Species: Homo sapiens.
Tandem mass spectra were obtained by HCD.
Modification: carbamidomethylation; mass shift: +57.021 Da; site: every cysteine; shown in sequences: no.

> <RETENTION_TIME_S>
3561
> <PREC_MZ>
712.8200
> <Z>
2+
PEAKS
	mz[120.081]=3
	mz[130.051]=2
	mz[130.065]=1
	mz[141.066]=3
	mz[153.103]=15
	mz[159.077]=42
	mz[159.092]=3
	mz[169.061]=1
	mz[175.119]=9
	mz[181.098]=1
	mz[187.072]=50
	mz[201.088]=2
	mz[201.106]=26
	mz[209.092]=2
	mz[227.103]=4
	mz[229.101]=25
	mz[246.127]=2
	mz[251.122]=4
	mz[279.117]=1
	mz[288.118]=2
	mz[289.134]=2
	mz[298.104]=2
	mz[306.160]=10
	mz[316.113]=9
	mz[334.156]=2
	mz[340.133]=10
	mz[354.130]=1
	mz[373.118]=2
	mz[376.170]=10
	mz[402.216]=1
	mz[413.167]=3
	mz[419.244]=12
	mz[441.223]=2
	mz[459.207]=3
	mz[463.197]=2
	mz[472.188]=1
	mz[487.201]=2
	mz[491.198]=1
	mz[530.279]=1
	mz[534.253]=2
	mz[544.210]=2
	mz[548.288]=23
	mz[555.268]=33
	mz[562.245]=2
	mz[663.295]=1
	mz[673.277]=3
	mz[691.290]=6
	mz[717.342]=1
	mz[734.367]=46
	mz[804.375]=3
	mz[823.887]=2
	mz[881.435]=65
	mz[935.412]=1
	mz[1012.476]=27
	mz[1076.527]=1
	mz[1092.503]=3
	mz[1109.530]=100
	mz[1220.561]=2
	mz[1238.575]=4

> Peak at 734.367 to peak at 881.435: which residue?
Here the gap is 147.068, a match for phenylalanine (F) with its residue mass of 147.068.

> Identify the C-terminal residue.
R (arginine).

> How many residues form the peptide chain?
Length: 11 residues.

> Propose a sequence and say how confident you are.
DAEPMFWEIMR 0.99

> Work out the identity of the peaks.
y1 = 175.119; y2 = 306.160; y3 = 419.244; y4 = 548.288; y5 = 734.367; y6 = 881.435; y6^2 = 441.223; y7 = 1012.476; y8 = 1109.530; y8^2 = 555.268; y9 = 1238.575; b2 = 187.072; b3 = 316.113; b4 = 413.167; b5 = 544.210; y2-17 = 289.134; y3-17 = 402.216; y4-18 = 530.279; y5-17 = 717.342; y8-17 = 1092.503; y9-18 = 1220.561; b2-18 = 169.061; b3-18 = 298.104; a2 = 159.077; a3 = 288.118; int(AE) = 201.088; int(PM-28) = 201.106; int(EP-18) = 209.092; int(EP) = 227.103; int(PM) = 229.101; int(MF-28) = 251.122; int(MF) = 279.117; int(FW) = 334.156; int(PMF) = 376.170; int(FWE) = 463.197; int(PMFWE) = 691.290; int(PMFWEI) = 804.375; Imm-F = 120.081; Imm-W = 159.092

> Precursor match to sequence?
theoretical_mz=712.8205; error=-0.7 ppm.